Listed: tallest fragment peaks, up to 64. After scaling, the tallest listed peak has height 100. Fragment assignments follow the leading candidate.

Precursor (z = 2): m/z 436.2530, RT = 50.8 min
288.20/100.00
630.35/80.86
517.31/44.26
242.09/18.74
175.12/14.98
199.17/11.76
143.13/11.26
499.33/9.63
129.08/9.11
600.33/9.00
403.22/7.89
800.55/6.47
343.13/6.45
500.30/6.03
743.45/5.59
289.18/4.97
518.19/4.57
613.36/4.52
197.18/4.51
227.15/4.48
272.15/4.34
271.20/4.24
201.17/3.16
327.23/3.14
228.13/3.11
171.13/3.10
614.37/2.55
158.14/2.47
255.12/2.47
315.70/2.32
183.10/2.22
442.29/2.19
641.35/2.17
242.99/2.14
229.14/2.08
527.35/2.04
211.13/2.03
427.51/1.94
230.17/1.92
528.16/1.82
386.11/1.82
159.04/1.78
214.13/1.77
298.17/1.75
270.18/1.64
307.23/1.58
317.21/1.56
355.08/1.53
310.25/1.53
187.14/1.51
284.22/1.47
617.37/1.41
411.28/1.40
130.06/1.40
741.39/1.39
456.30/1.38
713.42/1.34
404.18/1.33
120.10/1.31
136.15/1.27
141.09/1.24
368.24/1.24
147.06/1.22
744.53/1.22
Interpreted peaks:
y1	175.12
y2	288.20
y3	403.22
y5	630.35
y6	743.45
int(LN)	228.13
ID: AGILNDIR
Confidence: 0.99
Modified residues: none | Formula: C37H66N12O12 | Calculated mass: 870.4923 Da | Precursor mass error: -1.0 ppm | Explained intensity: 47% | Cleavages seen: 5 of 7 | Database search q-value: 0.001 | Residues whose order the peaks leave open: A1-G2, L4-N5

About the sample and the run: The study covers Rhizobium sp. Leaf68 and Sphingomonas sp. Leaf257. The peptides come from proteins digested with trypsin. Spectra from Orbitrap Fusion, fragmentation method HCD.